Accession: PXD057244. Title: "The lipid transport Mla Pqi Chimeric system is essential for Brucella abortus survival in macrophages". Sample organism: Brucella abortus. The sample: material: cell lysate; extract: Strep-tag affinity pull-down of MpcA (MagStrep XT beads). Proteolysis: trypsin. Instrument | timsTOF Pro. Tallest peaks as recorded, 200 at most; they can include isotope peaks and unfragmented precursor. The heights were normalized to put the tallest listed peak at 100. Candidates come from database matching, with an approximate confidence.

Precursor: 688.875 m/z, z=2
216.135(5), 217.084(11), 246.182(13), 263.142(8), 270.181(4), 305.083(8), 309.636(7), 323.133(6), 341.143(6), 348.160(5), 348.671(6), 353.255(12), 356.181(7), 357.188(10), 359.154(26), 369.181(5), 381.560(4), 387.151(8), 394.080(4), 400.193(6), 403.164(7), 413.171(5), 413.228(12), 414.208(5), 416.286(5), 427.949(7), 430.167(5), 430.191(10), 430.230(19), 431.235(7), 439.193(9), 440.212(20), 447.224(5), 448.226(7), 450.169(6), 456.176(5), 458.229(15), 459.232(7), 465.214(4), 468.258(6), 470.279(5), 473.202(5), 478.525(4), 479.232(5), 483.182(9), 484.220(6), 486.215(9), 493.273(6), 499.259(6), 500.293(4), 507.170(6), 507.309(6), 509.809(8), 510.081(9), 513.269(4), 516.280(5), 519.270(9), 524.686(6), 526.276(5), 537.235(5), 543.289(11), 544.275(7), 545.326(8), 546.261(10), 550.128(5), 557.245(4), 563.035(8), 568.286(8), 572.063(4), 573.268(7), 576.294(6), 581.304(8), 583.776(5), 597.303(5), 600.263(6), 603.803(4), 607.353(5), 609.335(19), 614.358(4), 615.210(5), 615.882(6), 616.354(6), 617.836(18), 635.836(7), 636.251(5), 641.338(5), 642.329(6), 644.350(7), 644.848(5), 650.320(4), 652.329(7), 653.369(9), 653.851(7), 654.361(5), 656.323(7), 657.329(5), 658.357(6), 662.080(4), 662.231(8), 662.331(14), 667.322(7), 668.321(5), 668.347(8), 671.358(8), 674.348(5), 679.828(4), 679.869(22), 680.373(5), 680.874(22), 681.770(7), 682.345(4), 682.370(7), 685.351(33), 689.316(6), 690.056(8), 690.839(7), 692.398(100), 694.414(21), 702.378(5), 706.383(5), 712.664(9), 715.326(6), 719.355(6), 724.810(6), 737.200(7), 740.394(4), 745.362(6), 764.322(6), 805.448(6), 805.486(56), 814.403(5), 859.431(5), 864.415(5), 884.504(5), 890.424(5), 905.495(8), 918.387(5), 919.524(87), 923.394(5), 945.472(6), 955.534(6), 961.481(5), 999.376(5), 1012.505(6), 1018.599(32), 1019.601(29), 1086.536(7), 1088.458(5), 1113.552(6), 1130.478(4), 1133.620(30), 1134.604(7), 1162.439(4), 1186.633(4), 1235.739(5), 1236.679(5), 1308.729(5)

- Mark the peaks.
  a3	216.135
int TD	217.084
y2	246.182
int AVV	270.181
b4-H2O	341.143
b4	359.154
y4	416.286
int TDVN	430.191
a5	430.230
a5 M+1	431.235
b5-H2O	440.212
int FEAV	447.224
b5	458.229
b5 M+1	459.232
y9^2	509.809
y5	545.326
y11-NH3^2	609.335
y11^2	617.836
y12-H2O^2	644.350
y12-H2O^2 M+1	644.848
y12^2	653.369
precursor-H2O^2	679.869
precursor-H2O^2 M+1	680.373
b7	685.351
y6	692.398
y7	805.486
b8-H2O	814.403
y8	919.524
b9	961.481
y9	1018.599
y9 M+1	1019.601
b11-H2O	1113.552
y10	1133.620

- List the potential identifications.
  {"AATDVNLFEAVVK": 0.99}

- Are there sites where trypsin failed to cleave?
  It has none.

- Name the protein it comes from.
  Transcription-repair-coupling factor (mfd, Q577X8), residues 388 to 400.

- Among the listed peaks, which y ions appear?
  y2, y4, y5, y6, y7, y8, y9, y10, y11 and y12.

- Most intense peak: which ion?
  The annotation at m/z 692.398 is y6, which stands for the last 6 residues (FEAVVK), charge 1+.